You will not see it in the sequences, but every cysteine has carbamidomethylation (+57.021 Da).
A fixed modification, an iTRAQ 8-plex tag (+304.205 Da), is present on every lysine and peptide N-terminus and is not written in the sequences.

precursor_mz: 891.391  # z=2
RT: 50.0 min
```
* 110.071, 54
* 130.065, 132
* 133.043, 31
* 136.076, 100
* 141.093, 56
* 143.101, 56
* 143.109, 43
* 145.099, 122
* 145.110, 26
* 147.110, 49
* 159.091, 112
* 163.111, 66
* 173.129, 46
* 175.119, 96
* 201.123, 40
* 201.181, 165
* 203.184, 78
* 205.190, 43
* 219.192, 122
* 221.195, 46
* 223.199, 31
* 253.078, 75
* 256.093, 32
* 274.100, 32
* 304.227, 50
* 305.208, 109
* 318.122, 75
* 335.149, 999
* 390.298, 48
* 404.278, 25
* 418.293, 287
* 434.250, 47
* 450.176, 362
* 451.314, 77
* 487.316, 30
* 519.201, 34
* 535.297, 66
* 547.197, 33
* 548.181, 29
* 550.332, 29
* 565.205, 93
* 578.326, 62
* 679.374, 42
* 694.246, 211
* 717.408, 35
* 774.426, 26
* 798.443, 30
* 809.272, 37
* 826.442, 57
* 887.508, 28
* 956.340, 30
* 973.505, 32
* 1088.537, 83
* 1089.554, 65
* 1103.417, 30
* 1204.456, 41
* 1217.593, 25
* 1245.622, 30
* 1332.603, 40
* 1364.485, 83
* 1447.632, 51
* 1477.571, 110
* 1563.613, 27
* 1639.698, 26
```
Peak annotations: y1 +R 175.119, y2 +C 335.149, y3 +D 450.176, y4 +N[Deamidated] 565.205, y5 +E 694.246, y6 +D 809.272, y7 +F 956.340, y8 +F 1103.417, y9 +T 1204.456, y10 +C 1364.485, b1 +L 418.293, b2 +C 578.326, b3 +T 679.374, b4 +F 826.442, b5 +F 973.505, b6 +D 1088.537, b8 +EN[Deamidated] 1332.603, b9 +D 1447.632, y2-NH3 318.122, y4-H2O 547.197, y4-NH3 548.181, a1 390.298, a2 550.332, a4 798.443, Imm-C(cam) 133.043
Sequence: LCTFFDEN[Deamidated]DCR
Assignment confidence: 99%
Elemental formula: C68[13C]7H112N19[15N]O26S2; Intensity explained: 56%; Cleavages seen: 10 of 10; Neutral mass: 1780.767 Da

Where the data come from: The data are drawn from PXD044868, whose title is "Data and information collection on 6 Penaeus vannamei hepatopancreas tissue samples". Organism: Penaeus vannamei. The protease used was trypsin. Data acquired on Q Exactive HF.